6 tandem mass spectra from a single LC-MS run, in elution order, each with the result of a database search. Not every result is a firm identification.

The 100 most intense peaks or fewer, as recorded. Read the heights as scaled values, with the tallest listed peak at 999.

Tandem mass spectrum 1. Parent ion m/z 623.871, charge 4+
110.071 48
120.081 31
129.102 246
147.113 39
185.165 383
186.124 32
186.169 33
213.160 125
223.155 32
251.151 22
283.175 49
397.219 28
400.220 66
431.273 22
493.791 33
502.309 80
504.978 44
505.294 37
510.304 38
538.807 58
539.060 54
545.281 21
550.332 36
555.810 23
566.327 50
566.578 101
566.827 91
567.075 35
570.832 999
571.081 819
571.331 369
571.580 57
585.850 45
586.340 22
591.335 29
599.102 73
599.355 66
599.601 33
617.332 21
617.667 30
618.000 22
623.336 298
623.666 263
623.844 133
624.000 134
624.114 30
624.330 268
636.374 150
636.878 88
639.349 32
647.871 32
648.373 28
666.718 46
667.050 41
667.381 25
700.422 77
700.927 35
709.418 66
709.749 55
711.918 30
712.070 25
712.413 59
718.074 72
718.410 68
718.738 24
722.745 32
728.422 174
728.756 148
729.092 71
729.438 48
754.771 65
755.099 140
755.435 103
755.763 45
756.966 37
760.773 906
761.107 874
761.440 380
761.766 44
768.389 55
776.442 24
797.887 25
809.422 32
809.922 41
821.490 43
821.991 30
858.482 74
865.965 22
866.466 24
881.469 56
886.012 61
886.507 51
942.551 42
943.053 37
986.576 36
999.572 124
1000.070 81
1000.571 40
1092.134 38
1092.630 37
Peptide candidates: unassigned
Measured neutral mass: 2491.455 Da

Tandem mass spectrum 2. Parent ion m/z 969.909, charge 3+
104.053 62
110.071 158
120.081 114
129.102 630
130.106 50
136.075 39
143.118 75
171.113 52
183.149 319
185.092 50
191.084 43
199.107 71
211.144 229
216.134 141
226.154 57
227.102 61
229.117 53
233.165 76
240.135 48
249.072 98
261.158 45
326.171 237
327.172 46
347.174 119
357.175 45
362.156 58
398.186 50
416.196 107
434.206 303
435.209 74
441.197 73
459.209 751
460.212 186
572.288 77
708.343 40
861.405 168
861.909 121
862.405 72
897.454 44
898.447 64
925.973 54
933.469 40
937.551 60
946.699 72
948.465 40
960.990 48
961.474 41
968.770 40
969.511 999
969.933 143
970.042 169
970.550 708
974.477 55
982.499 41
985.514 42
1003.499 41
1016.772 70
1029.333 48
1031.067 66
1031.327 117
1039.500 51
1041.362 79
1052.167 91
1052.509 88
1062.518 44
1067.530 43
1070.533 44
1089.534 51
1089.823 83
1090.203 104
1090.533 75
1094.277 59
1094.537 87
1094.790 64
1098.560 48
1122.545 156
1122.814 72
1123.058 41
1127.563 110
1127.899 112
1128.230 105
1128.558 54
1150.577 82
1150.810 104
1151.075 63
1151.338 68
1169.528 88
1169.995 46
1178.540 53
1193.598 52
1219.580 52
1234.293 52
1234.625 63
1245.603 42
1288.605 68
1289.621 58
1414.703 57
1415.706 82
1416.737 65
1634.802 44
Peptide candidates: no peptide assigned
Measured neutral mass: 2906.705 Da

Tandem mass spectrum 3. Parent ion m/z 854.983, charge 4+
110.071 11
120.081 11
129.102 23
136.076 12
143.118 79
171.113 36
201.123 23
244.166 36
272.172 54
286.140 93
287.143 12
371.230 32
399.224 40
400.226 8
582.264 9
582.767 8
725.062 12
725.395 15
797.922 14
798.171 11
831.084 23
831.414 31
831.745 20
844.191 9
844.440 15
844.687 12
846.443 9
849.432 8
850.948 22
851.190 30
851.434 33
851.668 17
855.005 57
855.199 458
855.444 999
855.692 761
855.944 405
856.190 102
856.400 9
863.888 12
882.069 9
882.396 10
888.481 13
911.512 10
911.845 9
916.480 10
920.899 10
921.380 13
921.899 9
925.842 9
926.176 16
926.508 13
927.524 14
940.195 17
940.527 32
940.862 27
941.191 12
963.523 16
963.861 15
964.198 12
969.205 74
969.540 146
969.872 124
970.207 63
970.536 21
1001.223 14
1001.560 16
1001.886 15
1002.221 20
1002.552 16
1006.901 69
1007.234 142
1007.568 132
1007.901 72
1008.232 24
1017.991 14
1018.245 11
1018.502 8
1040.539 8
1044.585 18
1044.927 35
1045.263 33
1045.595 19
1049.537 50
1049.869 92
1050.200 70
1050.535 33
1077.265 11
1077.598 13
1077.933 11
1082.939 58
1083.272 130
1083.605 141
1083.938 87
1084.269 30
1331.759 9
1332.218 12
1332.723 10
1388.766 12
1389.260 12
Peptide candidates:
1) AVDIISSTLAEGDRVVIRNFGTFQVKEVKPK, 90%
Mods: none
Matched intensity: 31%
Bond coverage: 6 of 30
Measured neutral mass: 3415.903 Da
Residues whose order the peaks leave open: A1-V2, S7-K29, P30-K31
Interpreted peaks: y26^3+ 13C (969.540), y27^3+ 13C (1007.234), y29^3+ 13C2 (1083.605), y27^3+ 13C2 (1007.568), y29^3+ 13C (1083.272), y26^3+ 13C2 (969.872), b3 (286.140), y29^3+ 13C3 (1083.938), a2 (143.118), y26^3+ (969.205), y27^3+ 13C3 (1007.901), y27^3+ (1006.901), y26^3+ 13C3 (970.207), y29^3+ (1082.939), b4 (399.224), y2 (244.166), b2 (171.113), y28^3+ 13C (1044.927), y28^3+ 13C2 (1045.263), a4 (371.230), y25^3+ 13C (940.527), y25^3+ 13C2 (940.862), y1-H2O (129.102), y28^3+ 13C3 (1045.595), y28^3+ (1044.585), y25^3+ (940.195), y25^3+ 13C3 (941.191), b3 13C (287.143), immonium F (120.081), b4 13C (400.226)

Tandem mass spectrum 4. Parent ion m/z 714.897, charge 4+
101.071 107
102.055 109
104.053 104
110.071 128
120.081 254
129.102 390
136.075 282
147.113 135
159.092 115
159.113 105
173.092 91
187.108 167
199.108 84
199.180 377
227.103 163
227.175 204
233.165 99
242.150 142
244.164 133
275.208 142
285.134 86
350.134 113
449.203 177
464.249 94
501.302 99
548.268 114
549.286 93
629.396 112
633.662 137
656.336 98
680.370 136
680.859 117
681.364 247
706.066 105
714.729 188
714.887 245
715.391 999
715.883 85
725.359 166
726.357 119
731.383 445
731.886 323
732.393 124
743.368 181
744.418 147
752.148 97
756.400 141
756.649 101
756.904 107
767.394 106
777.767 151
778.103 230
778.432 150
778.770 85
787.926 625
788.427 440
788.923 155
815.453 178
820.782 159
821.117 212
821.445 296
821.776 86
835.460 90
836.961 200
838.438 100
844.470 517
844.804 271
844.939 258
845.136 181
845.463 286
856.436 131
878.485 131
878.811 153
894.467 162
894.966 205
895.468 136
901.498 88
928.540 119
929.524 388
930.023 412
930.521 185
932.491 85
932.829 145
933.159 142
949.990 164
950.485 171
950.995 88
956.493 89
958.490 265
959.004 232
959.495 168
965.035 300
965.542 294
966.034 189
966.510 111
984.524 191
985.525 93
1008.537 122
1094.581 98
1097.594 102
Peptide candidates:
1) SALQNAASIAGLLLTTECVITDK(ac)PEKK, 90%
Mods: acetylation on K23
Matched intensity: 13%
Bond coverage: 7 of 26
Measured neutral mass: 2855.559 Da
Residues whose order the peaks leave open: S1-A7, I9-L12, T15-K23, P24-E25
Interpreted peaks: y1-H2O (129.102), precursor^4+ (714.887), b8 (743.368), b8-H2O (725.359), y4-H2O^2+ (242.150), y2 (275.208), y1 (147.113), a3 (244.164), b8-H2O 13C (726.357), immonium E (102.055), immonium Q (101.071), y13^2+ (767.394), b12 (1097.594), b9-H2O (838.438), y4 (501.302), b7 (656.336)

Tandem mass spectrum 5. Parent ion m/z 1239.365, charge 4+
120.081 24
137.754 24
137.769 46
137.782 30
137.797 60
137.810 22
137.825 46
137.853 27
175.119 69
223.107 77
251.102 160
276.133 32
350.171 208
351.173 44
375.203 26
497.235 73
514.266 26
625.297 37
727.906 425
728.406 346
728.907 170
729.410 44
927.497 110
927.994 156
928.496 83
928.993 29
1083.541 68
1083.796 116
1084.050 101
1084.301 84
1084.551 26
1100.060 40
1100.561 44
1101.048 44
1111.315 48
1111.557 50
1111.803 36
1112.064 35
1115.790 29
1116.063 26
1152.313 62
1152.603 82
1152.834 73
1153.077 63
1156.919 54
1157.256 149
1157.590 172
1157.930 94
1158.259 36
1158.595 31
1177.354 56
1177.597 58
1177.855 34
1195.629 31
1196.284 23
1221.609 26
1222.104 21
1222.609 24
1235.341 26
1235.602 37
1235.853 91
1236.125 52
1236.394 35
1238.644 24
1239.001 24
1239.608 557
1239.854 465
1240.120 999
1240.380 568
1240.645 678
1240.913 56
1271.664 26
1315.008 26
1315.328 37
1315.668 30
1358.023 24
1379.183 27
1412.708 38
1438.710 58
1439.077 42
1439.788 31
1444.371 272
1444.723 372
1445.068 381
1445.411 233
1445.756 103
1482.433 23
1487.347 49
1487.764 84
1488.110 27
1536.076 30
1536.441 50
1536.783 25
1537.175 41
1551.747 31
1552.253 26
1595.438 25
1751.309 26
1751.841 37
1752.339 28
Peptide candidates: no reliable match
Measured neutral mass: 4953.431 Da

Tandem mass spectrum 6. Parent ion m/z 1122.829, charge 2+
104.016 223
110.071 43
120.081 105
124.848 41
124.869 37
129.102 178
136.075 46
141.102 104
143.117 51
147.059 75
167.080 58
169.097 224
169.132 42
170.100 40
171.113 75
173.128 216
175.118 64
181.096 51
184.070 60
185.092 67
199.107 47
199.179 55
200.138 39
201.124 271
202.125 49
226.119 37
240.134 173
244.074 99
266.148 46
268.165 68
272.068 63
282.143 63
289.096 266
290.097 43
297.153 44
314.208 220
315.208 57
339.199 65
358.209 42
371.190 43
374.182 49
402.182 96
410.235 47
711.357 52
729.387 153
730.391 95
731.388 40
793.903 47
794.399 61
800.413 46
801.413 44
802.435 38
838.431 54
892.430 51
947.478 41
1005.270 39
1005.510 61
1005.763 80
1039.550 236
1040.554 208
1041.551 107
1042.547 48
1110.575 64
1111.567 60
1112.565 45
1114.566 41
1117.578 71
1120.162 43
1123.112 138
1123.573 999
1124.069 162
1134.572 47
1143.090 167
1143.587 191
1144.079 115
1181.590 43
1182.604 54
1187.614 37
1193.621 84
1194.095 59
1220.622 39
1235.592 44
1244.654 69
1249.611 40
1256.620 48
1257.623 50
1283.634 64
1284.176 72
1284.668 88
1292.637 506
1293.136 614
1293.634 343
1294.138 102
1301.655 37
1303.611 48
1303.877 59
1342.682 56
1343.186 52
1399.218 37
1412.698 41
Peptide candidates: unassigned
Measured neutral mass: 2243.643 Da

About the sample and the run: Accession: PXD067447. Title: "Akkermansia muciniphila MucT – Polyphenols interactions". Sample origin: Akkermansia muciniphila ATCC BAA-835. Sample details: strain: MucT (ATCC BAA-835); material: cells; medium: basal medium; treatment: vehicle control; time: 21 h. The peptides come from proteins digested with trypsin. Fragmentation: HCD; instrument: Orbitrap Exploris 480.